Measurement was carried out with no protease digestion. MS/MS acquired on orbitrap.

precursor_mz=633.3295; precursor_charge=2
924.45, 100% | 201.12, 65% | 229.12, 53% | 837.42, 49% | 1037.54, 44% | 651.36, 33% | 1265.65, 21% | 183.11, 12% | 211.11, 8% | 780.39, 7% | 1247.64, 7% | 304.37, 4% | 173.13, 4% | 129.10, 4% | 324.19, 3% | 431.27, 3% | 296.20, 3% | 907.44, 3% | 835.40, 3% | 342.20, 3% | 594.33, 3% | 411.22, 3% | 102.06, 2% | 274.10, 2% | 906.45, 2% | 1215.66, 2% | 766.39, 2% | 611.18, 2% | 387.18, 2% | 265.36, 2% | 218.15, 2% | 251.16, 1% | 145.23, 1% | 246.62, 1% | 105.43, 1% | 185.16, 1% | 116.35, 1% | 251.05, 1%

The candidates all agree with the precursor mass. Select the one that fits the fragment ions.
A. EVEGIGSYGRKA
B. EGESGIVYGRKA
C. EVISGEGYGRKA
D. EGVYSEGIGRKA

C.

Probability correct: 0.99
What each peak is: 102.06 -> a(1); 201.12 -> a(2); 211.11 -> b(2)-18; 218.15 -> y(2); 229.12 -> b(2); 274.10 -> internal-SGE; 324.19 -> b(3)-18; 342.20 -> b(3); 387.18 -> internal-ISGE; 411.22 -> b(4)-18; 431.27 -> y(4); 594.33 -> y(5); 651.36 -> y(6); 780.39 -> y(7); 837.42 -> y(8); 906.45 -> y(9)-18; 907.44 -> y(9)-17; 924.45 -> y(9); 1037.54 -> y(10); 1265.65 -> precursor